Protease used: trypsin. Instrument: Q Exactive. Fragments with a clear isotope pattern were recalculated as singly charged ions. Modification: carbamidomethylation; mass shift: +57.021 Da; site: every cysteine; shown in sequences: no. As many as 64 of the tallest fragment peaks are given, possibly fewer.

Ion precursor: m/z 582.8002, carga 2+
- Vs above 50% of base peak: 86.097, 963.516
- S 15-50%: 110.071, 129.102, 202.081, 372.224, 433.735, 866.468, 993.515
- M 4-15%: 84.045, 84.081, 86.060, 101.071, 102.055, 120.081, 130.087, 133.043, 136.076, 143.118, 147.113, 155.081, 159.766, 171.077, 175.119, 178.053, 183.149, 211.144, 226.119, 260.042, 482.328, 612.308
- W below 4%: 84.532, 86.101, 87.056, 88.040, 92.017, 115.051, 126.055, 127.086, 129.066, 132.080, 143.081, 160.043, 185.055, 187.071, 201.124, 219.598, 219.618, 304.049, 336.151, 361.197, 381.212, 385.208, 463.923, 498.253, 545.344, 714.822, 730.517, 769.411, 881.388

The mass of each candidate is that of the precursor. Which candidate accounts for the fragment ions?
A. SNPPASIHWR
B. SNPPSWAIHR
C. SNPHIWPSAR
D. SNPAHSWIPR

A, SNPPASIHWR. Per candidate, the matched b and y ions number 9 for A, 7 for B, 5 for C and 5 for D.

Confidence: 99%
Peak annotations:
mz,ion
86.097,imm L/I
87.056,imm N
110.071,imm H
175.119,y1
185.055,b2-NH3
201.124,int SI
202.081,b2
361.197,y2
385.208,y6²⁺
433.735,y7²⁺
498.253,y3
769.411,y6
866.468,y7
963.516,y8